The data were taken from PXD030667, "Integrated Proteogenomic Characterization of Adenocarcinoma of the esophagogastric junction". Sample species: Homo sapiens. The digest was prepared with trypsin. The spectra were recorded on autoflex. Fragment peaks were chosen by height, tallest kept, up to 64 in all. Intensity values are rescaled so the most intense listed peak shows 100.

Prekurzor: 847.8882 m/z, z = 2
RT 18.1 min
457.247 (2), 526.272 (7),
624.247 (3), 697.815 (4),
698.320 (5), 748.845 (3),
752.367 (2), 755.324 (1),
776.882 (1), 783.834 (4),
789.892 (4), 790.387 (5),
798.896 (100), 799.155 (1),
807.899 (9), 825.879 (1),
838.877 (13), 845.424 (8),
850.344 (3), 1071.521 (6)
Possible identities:
1. KGDRS[+79.9663]PEPGQTWTR | 0.90
Calculated mass: 1693.7573 Da
Precursor mass error: +2.7 ppm
Intensity explained: 87%
Cleavages seen: 6 of 13
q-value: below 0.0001
Species: Homo sapiens
Precursor neutral mass: 1693.762 Da
Residues whose order the peaks leave open: P6-E7, P8-R14
Assignments: 457.25 = b4 | 526.27 = b5-H3PO4 | 624.25 = b5 | 697.82 = y11++ | 698.32 = y11++ 13C | 752.37 = b7-H3PO4 | 755.32 = y12++ | 783.83 = y13++ | 798.90 = prec-H3PO4++ | 838.88 = prec-H2O++ | 845.42 = y7 | 850.34 = b7 | 1071.52 = y9